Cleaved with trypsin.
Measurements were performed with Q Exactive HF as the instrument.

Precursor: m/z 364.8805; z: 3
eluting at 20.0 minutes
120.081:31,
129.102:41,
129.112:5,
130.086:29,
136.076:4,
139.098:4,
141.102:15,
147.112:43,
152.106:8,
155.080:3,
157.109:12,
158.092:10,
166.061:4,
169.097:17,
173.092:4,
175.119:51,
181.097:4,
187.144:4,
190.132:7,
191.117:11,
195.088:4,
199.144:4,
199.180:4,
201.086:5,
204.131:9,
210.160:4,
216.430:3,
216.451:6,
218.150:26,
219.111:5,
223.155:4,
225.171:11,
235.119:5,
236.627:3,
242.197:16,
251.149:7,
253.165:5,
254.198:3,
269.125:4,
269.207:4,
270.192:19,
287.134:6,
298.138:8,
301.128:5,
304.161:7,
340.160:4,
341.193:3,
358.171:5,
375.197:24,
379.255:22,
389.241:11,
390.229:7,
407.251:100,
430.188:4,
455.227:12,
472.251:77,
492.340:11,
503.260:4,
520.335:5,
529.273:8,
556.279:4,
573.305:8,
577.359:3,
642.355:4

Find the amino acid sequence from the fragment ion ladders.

The precursor at m/z 364.8805 with charge 3+ has a neutral mass of 1091.620 Da.

Series: y; read from: C-terminus; start: water plus a proton (19.018):
y1 175.119: +156.101 = R
y2 304.161: +129.042 = E
y3 375.197: +71.036 = A
y4 472.251: +97.054 = P
Spacing between the final y ion and MH+: 620.38 = residues left unassigned

The b-ion series, read from the N-terminus, with a start of 1.007 (one proton):
b2 270.192: +269.185 = a gap that may be L/I + R (this step gives no order)
b3 407.251: +137.059 = H
b4 520.335: +113.084 = L/I

From b 520.335, y 472.251 and the neutral mass: 101.05 = T

These singly charged ions give only part of the sequence: <gap 269.185>HLTPAER. Leu and Ile weigh the same, so both are written L.

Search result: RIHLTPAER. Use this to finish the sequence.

The gap of 269.185 is RI, calculated 269.185.
Calculated mass 1091.620 Da; observed 1091.620 Da.

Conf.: confident
Peak assignments:
407.251,b3
472.251,y4
175.119,y1
375.197,y3
379.255,a3
270.192,b2
169.097,internal PA
242.197,a2
141.102,internal PA-CO
455.227,y4-NH3
157.109,y1-H2O
389.241,b3-H2O
492.340,a4
158.092,y1-NH3
204.131,b3++
298.138,internal PAE
251.149,internal IH
304.161,y2
287.134,y2-NH3
253.165,b2-NH3
358.171,y3-NH3
201.086,internal AE
129.112,a1
520.335,b4
173.092,internal AE-CO
223.155,internal IH-CO
236.627,y4++